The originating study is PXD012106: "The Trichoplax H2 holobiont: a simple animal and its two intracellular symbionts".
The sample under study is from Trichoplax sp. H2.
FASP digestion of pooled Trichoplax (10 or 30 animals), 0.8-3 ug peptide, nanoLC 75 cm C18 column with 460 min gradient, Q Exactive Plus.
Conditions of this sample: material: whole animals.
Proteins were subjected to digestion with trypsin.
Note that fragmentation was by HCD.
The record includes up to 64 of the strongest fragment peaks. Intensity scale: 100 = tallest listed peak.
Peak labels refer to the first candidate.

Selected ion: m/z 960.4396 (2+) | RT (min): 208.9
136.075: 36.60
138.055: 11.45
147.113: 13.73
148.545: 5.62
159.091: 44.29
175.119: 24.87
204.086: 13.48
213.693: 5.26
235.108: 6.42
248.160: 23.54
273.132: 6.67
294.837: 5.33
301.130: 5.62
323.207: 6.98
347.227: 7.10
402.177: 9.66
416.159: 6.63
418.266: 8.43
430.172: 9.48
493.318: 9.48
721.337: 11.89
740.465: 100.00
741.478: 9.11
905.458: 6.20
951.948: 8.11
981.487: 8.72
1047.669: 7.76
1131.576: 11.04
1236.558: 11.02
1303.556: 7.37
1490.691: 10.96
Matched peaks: {"147.11": "y(1)", "159.09": "immonium W", "248.16": "y(2)", "273.13": "internal-NW-CO", "301.13": "internal-NW", "323.21": "internal-PPK", "347.23": "y(3)", "402.18": "a(3)", "416.16": "internal-NWD", "418.27": "y(4)", "430.17": "b(3)", "740.47": "y(7)", "1490.69": "y(13)"}
Leading candidate: [Acetyl]-SNWDDEDFEPPKAVTK
Conf.: good, 90%
PTMs: acetylation on the N-terminus
Error: +3.2 ppm
Intensity explained: 56%
Backbone bonds with an ion: 6 of 15
Protein: Eukaryotic translation initiation factor 3 subunit J (TRIADDRAFT_54369, B3RRU4)
Location: 2-17
Observed mass: 1918.865 Da
Stretches of unproven order: S1-W3, D4-E9, P10-K12